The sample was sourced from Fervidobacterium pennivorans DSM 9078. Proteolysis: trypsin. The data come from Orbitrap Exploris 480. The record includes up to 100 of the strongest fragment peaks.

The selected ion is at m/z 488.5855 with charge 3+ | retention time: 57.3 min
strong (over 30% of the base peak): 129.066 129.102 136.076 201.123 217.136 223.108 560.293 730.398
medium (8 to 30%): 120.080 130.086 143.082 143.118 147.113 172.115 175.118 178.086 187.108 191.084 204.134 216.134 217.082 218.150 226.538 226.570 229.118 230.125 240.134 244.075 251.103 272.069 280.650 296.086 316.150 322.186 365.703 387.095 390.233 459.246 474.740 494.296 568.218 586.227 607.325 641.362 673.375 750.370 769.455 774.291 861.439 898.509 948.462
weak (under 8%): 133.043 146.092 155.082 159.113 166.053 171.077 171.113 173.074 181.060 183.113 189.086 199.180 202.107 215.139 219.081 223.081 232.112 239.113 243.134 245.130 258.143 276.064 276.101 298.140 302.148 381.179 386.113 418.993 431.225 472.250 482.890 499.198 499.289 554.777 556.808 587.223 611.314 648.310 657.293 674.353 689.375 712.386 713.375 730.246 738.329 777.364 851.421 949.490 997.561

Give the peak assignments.
147.113 is y1 +K; 218.150 is y2 +A; 494.296 is y4 +YI; 641.362 is y5 +F; 769.455 is y6 +K; 898.509 is y7 +E; 997.561 is y8 +V; 499.289 is y8^2+; 556.808 is y9^2+ +D; 607.325 is y10^2+ +T; 251.103 is b2 +SY; 129.102 is y1-H2O; 130.086 is y1-NH3; 201.123 is y2-NH3; 223.108 is a2; 298.140 is int. TDV-H2O; 316.150 is int. TDV; 120.080 is immonium F; 136.076 is immonium Y

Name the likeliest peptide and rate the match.
SYTDVEKFYIAK
Assignment confidence: 0.99

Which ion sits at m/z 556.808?
The peak at m/z 556.808 is assigned to y9^2+, which represents the last 9 residues (DVEKFYIAK), charge 2+.